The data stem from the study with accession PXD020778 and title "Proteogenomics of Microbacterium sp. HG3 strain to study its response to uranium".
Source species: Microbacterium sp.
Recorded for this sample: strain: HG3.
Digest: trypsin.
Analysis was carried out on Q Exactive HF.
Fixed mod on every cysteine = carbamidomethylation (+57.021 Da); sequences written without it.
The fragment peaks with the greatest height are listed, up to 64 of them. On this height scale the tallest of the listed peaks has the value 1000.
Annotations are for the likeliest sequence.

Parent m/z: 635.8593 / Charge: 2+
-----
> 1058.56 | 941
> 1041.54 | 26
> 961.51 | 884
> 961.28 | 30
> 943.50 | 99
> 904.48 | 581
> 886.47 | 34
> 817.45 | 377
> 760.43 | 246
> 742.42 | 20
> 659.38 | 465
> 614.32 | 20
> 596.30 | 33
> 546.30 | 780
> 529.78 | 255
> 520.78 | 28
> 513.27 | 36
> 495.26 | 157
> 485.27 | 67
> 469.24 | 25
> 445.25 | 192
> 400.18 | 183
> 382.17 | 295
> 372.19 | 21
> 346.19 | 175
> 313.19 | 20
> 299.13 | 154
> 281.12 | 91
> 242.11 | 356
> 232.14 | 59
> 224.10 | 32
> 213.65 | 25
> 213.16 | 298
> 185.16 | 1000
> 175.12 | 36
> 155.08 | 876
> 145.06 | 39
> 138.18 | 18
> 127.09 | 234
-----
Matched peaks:
175.12: y1
232.14: y2
346.19: y3
445.25: y4
546.30: y5
659.38: y6
760.43: y7
817.45: y8
904.48: y9
961.51: y10
1058.56: y11
529.78: y11 2+
213.16: b2
742.42: y7-H2O
886.47: y9-H2O
943.50: y10-H2O
1041.54: y11-NH3
520.78: y11-H2O 2+
185.16: a2
127.09: internal PG-CO
145.06: internal GS
155.08: internal PG
224.10: internal PGS-H2O
242.11: internal PGS
299.13: internal PGSG
400.18: internal PGSGT
513.27: internal PGSGTI
Candidate: IVPGSGTITVNGR, 70% or LVPGSGTITVNGR, 30%
Measured neutral mass: 1269.704 Da